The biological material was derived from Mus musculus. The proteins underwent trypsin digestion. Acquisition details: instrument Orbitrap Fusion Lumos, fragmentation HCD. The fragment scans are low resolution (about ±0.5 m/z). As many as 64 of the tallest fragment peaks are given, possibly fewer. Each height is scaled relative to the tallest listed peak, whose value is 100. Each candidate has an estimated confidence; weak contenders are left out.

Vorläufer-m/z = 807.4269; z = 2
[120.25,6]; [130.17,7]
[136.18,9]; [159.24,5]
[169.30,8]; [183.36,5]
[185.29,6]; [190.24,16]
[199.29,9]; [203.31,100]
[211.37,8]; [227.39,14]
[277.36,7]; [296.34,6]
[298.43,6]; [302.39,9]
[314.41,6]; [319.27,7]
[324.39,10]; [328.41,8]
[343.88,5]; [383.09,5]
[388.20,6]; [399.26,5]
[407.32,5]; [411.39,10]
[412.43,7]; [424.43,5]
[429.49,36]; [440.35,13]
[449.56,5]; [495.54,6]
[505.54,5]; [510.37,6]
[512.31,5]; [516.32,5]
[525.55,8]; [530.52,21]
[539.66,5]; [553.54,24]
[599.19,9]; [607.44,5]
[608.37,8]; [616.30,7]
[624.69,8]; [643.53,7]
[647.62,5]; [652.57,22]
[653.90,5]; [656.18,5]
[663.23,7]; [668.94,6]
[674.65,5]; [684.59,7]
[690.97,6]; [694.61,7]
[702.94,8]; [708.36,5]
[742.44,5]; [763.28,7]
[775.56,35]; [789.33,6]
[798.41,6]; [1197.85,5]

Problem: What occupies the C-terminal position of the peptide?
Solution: That is serine (S).

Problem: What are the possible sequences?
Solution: TGAPIIVSTMLTPEPS
Estimated confidence: 99%

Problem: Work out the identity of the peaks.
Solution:
ion	m/z
b2	159.24
y2-H2O	185.29
y2	203.31
y3-H2O	314.41
y4-H2O	411.39
y4	429.49
b5	440.35
y5-H2O	512.31
a6	525.55
y5	530.52
b6	553.54
a7	624.69
y6	643.53
b7	652.57